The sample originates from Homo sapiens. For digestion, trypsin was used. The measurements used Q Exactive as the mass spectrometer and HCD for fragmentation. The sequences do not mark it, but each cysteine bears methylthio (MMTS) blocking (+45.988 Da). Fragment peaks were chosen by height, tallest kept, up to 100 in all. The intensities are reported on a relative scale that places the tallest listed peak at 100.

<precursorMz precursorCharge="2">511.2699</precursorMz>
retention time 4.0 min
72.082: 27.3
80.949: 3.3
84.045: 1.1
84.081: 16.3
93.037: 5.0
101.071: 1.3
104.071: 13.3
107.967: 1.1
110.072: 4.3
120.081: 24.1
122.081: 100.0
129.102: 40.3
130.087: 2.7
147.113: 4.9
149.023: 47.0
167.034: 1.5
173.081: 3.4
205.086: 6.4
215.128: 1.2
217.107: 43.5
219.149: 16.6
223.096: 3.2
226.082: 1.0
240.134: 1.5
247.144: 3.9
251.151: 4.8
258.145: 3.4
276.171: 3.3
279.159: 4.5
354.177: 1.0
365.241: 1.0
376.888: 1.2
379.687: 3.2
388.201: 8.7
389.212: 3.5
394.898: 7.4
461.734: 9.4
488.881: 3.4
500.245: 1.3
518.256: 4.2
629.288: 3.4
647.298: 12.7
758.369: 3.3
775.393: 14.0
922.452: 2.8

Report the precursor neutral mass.
1020.525 Da, found by subtracting 1.00728 from the m/z and multiplying the difference by 2.

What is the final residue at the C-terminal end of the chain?
K = lysine.

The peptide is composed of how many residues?
8 amino acid residues.

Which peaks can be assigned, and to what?
147.113  y1 +K
389.212  y3 +NQ
518.256  y4 +E
647.298  y5 +E
775.393  y6 +K
388.201  y6++
461.734  y7++ +F
247.144  b2 +VF
129.102  y1-H2O
130.087  y1-NH3
258.145  y2-NH3
500.245  y4-H2O
629.288  y5-H2O
758.369  y6-NH3
379.687  y6-NH3++
219.149  a2
72.082  immonium V
84.045  immonium E-H2O
84.081  immonium K-NH3
101.071  immonium Q
120.081  immonium F

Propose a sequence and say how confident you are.
VFKEENQK
Confidence: 0.99

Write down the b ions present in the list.
b2.

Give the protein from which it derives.
Bcl-2-associated transcription factor 1 (BCLAF1, Q9NYF8), residues 674 to 681.

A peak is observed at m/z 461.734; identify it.
The peak at m/z 461.734 is y7++: the last 7 residues (FKEENQK), charge 2+.